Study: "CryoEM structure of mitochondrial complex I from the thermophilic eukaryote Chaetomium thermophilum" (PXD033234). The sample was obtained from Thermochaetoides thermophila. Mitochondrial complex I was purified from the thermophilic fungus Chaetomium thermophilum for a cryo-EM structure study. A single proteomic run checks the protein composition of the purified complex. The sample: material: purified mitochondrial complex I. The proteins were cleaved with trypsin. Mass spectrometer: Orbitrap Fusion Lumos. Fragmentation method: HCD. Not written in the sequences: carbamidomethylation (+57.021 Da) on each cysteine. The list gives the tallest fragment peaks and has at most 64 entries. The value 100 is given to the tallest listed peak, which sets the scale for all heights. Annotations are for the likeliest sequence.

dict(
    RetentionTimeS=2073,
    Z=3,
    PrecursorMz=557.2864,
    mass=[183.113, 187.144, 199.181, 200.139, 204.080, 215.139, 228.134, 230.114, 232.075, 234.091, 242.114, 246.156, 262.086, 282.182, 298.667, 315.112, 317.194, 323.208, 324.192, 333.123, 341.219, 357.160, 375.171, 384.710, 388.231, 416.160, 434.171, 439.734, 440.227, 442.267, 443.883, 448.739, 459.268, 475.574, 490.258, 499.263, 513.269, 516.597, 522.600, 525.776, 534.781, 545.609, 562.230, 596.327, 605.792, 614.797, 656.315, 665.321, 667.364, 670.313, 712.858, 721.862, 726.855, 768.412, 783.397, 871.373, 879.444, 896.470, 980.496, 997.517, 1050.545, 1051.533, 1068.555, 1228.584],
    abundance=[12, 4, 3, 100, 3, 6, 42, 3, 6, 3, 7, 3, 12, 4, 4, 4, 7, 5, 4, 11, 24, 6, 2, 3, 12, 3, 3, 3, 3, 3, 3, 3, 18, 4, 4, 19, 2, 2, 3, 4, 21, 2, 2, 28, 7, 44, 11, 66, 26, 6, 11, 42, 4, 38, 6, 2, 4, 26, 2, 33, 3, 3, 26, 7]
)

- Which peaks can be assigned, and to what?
  246.16 y2 +AR, 317.19 y3 +A, 388.23 y4 +A, 459.27 y5 +A, 596.33 y6 +H, 298.67 y6^2, 667.36 y7 +A, 768.41 y8 +T, 384.71 y8^2, 896.47 y9 +Q, 448.74 y9^2, 997.52 y10 +T, 499.26 y10^2, 1068.56 y11 +A, 534.78 y11^2, 1228.58 y12 +C, 614.80 y12^2, 665.32 y13^2 +T, 443.88 y13^3, 721.86 y14^2 +L, 228.13 b2 +NL, 341.22 b3 +L, 442.27 b4 +T, 712.86 b14^2, 879.44 y9-17, 439.73 y9-18^2, 440.23 y9-17^2, 980.50 y10-17, 490.26 y10-18^2, 1050.55 y11-18, 1051.53 y11-17, 525.78 y11-18^2, 605.79 y12-18^2, 323.21 b3-18, 324.19 b3-17, 200.14 a2, 187.14 int. LT-28, 204.08 int. CA-28, 215.14 int. LT, 230.11 int. TQ, 232.08 int. CA, 234.09 int. TC-28, 262.09 int. TC, 315.11 int. TCA-18, 333.12 int. TCA, 357.16 int. LTC-18, 375.17 int. LTC, 434.17 int. TCAT

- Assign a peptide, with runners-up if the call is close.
  NLLTCATQTAHAAAAR (high)